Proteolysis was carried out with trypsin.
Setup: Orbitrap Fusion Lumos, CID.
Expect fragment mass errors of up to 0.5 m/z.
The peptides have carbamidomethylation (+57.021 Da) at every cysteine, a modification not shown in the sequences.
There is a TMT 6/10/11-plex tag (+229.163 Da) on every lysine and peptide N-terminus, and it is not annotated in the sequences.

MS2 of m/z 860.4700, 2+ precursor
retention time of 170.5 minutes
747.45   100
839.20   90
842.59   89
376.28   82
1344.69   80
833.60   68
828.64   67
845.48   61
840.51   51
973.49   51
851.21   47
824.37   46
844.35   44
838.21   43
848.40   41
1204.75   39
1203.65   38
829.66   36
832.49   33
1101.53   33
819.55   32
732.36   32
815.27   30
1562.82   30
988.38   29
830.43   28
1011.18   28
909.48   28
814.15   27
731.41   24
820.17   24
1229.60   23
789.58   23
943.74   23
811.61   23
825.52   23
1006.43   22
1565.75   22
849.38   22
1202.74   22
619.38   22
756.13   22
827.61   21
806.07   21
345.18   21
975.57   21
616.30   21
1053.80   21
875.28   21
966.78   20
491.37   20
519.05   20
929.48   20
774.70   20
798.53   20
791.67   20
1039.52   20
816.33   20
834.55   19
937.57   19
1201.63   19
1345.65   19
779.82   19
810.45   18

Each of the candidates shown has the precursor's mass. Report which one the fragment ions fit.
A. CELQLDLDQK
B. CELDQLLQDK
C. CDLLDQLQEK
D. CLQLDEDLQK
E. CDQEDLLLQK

B - CELDQLLQDK. Matched b and y ions by option: 8 for A, 14 for B, 3 for C, 4 for D and 2 for E.

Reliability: 0.99
Ions assigned:
- 376.28: y1
- 491.37: y2
- 519.05: b2
- 619.38: y3
- 732.36: y4
- 747.45: b4
- 845.48: y5
- 851.21: prec-H2O(2+)
- 875.28: b5
- 973.49: y6
- 988.38: b6
- 1101.53: b7
- 1201.63: y8
- 1229.60: b8
- 1344.69: b9
- 1345.65: b9 13C